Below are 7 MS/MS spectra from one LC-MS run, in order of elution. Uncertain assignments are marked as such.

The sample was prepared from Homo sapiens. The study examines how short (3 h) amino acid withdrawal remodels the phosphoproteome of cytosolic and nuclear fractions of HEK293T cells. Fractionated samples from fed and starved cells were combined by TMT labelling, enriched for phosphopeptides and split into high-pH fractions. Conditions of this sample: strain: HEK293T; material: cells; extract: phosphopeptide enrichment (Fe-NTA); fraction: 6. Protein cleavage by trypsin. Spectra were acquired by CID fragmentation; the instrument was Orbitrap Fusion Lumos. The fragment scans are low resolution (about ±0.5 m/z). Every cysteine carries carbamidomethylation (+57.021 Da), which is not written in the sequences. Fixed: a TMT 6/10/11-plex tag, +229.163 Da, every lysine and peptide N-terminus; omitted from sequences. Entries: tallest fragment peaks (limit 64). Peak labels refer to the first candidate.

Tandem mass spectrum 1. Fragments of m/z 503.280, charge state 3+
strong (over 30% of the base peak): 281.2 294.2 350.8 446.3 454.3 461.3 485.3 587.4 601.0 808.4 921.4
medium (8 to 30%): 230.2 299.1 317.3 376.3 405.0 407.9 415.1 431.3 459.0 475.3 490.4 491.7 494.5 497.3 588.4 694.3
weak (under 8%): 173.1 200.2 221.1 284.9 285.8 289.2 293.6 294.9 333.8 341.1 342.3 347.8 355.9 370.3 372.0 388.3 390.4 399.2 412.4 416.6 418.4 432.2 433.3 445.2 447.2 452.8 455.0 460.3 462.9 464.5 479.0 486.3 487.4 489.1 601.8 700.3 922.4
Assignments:
  376.3 y1 +K
  490.4 y2 +N
  587.4 y3 +P
  294.2 y3²⁺
  700.3 y4 +L
  350.8 y4²⁺
  407.9 y5²⁺ +N
  694.3 b4
  347.8 b4²⁺
  808.4 b5 +N
  405.0 b5²⁺
  921.4 b6 +L
  461.3 b6²⁺
  299.1 b4-H3PO4²⁺
  355.9 b5-H3PO4²⁺
  412.4 b6-H3PO4²⁺
  588.4 y3+i
  922.4 b6+i
ID: TS[Phospho]PVNLPNK [85%] / T[Phospho]SPVNLPNK [15%]
Same sequence; the site is what is uncertain.
Source protein: Transcription factor SOX-6 (SOX6, P35712); Organism: Homo sapiens; Measured neutral mass: 1506.818 Da

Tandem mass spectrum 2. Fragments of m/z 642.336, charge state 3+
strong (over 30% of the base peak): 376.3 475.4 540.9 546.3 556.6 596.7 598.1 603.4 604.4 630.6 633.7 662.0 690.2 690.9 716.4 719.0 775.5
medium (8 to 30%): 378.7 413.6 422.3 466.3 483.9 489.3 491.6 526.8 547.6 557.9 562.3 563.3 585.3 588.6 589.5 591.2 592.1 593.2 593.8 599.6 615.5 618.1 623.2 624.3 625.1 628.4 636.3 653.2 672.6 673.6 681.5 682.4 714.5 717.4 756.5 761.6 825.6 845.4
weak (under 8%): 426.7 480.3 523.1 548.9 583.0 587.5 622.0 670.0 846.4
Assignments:
  376.3 y1 +K
  489.3 y2 +L
  603.4 y4 +GG
  716.4 y5 +I
  475.4 b6²⁺
  540.9 b7²⁺ +M
  662.0 b9²⁺ +EI
  690.2 b10²⁺ +G
  719.0 b11²⁺ +G
  775.5 b12²⁺ +L
  587.5 y9-H2O²⁺
  523.1 b3-H3PO4
  670.0 b11-H3PO4²⁺
  546.3 y3 or y8²⁺
  604.4 y4+i
  717.4 y5+i
ID: SHS[Phospho]ITNMEIGGLK [60%] / S[Phospho]HSITNMEIGGLK [30%] / SHSIT[Phospho]NMEIGGLK [5%]
Same sequence; the site is what is uncertain.
Source protein: Erbin (ERBIN, Q96RT1); Organism: Homo sapiens; Measured neutral mass: 1923.986 Da

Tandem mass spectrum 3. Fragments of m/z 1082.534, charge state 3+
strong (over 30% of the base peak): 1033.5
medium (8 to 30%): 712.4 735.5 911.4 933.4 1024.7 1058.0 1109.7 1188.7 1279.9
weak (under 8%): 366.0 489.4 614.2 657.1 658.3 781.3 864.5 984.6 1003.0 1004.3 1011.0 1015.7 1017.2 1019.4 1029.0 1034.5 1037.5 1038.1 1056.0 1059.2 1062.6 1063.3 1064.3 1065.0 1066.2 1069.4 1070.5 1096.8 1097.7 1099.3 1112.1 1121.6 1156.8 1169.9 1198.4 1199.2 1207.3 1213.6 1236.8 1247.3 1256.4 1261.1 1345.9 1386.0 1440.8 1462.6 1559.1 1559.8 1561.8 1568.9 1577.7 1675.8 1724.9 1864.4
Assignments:
  735.5 y7
  933.4 y9 +PT
  712.4 y15²⁺
  614.2 b4
  1109.7 b9
  1440.8 b12 +PAY
  1568.9 b13 +Q
  1024.7 b18²⁺
  1121.6 b20²⁺ +GH
  1070.5 y22-H3PO4²⁺
  1188.7 b10-H2O
  1724.9 b15-H3PO4
  1156.8 b22-H3PO4²⁺
  1207.3 b23-H3PO4²⁺
  911.4 b7 or b16-H3PO4²⁺
ID: EPSAPSIPTPAYQSS[Phospho]PAGGHAPTPPTPAPR [75%] / EPSAPSIPTPAYQS[Phospho]SPAGGHAPTPPTPAPR [15%]
Same sequence; the site is what is uncertain.
Source protein: Programmed cell death 6-interacting protein (PDCD6IP, Q8WUM4); Organism: Homo sapiens; Measured neutral mass: 3244.580 Da

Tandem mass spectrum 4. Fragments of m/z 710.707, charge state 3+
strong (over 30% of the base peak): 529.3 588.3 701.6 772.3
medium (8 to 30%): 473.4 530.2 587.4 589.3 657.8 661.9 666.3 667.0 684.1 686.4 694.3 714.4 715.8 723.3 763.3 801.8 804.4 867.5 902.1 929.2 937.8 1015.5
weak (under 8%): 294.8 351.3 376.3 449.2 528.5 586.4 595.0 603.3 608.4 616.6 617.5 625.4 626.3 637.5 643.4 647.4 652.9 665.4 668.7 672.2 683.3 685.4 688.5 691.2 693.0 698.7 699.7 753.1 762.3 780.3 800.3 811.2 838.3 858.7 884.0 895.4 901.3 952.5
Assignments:
  376.3 y1 +K
  588.3 y3 +PD
  701.6 y4 +L
  800.3 y5 +V
  801.8 y13²⁺
  529.3 b3 +SVL
  626.3 b4 +P
  723.3 b5 +P
  838.3 b6 +D
  895.4 b7 +G
  715.8 b12²⁺
  772.3 b13²⁺ +L
  473.4 y2-H2O
  867.5 a7
  666.3 b12-H3PO4²⁺ or b11²⁺
  530.2 b3+i
  589.3 y3+i
ID: SVLPPDGNGS[Phospho]PVLPDK [90%]
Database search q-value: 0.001; Source protein: ADP-ribosylation factor-like protein 6-interacting protein 6 (ARL6IP6, Q8N6S5); Organism: Homo sapiens; Measured neutral mass: 2129.099 Da

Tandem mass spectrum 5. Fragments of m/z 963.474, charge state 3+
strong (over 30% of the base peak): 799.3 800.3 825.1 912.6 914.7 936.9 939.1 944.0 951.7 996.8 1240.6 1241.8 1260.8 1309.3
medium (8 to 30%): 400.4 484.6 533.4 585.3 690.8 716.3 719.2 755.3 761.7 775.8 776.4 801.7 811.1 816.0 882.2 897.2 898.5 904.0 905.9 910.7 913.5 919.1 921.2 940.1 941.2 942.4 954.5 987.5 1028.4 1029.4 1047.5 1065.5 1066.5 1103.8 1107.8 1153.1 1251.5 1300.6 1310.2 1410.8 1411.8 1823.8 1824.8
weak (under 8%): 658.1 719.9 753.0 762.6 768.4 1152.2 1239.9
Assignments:
  585.3 y5
  755.3 y7 +GI
  941.2 y8 +W
  1028.4 y9 +S
  1240.6 y11 +PD
  1410.8 y13 +GL
  1823.8 y17
  912.6 y17²⁺
  996.8 y19²⁺ +PA
  716.3 b4
  897.2 b5 +T[Phospho]
  1065.5 b7 +PA
  533.4 b7²⁺
  768.4 b12²⁺
  825.1 b13²⁺ +L
  1309.3 b22²⁺
  939.1 y18-H2O²⁺
  987.5 y19-H2O²⁺
  799.3 b5-H3PO4
  400.4 b5-H3PO4²⁺
  484.6 b7-H3PO4²⁺
  690.8 b11-H3PO4²⁺
  719.2 b12-H3PO4²⁺
  775.8 b13-H3PO4²⁺
  816.0 b13-H2O²⁺
  882.2 b15-H3PO4²⁺
  1103.8 b19-H3PO4²⁺
  1047.5 b7-H2O or b18-H3PO4²⁺
  1300.6 b22-NH3²⁺ or b22-H2O²⁺
  800.3 b5-H3PO4+i
  1066.5 b7+i
  1241.8 y11+i
  1411.8 y13+i
ID: RESNT[Phospho]PAPSTQGLPDSWGIIAEPR [80%] / RES[Phospho]NTPAPSTQGLPDSWGIIAEPR [10%]
Same sequence; the site is what is uncertain.
Source protein: Insulin receptor substrate 4 (IRS4, O14654); Organism: Homo sapiens; Measured neutral mass: 2887.400 Da

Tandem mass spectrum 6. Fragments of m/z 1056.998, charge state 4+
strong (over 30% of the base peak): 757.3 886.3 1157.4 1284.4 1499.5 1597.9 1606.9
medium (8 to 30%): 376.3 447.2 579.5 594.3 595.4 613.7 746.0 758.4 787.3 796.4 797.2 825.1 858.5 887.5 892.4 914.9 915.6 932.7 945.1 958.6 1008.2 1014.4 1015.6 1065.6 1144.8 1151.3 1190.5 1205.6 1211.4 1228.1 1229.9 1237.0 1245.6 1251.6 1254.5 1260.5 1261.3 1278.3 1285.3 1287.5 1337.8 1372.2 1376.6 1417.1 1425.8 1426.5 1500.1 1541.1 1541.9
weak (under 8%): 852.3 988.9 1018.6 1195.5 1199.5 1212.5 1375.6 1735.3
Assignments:
  447.2 y2 +AK
  594.3 y3 +F
  757.3 y4 +Y
  886.3 y5 +E
  1014.4 y6 +Q
  1375.6 y9 +FTI
  1157.4 b7
  958.6 b13²⁺
  1144.8 b16²⁺ +ENE
  1195.5 b17²⁺ +T
  1245.6 b18²⁺ +T
  1425.8 b22²⁺
  1499.5 b23²⁺ +F
  613.7 b8-H3PO4²⁺
  796.4 b11-H3PO4²⁺
  1376.6 b22-H3PO4²⁺
  1237.0 b18-NH3²⁺ or b18-H2O²⁺
  1541.1 b24-NH3²⁺ or b24-H2O²⁺
  595.4 y3+i
  758.4 y4+i
  887.5 y5+i
  1015.6 y6+i
ID: KTPEGDAS[Phospho]PST[Phospho]PEENETTTTSAFTIQEYFAK [40%] / KTPEGDAS[Phospho]PS[Phospho]TPEENETTTTSAFTIQEYFAK [35%] / KT[Phospho]PEGDAS[Phospho]PSTPEENETTTTSAFTIQEYFAK [5%]
Same sequence; the site is what is uncertain.
Measured neutral mass: 4223.963 Da

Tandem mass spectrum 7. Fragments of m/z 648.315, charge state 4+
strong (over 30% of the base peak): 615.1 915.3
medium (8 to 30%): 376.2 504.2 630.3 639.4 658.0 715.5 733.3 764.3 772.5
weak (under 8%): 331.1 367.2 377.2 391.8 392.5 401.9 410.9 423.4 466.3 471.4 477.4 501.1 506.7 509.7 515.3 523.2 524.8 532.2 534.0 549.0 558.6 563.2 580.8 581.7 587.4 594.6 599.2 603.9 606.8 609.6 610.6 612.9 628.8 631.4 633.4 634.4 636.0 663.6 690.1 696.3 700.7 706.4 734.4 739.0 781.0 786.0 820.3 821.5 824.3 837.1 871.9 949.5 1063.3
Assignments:
  376.2 y1 +K
  504.2 y2 +Q
  764.3 y11²⁺
  820.3 b6
  949.5 b7 +E
  1063.3 b8 +N
  772.5 y12-H3PO4²⁺
  331.1 a1
  615.1 y3-H2O or b15³⁺
  733.3 b5 or b12²⁺
  377.2 y1+i
ID: EGFGLSENPFASLS[Phospho]PDEQK [65%] / EGFGLSENPFAS[Phospho]LSPDEQK [35%]
Same sequence; the site is what is uncertain.
Source protein: Nucleoporin NUP42 (NUP42, O15504); Organism: Homo sapiens; Measured neutral mass: 2589.231 Da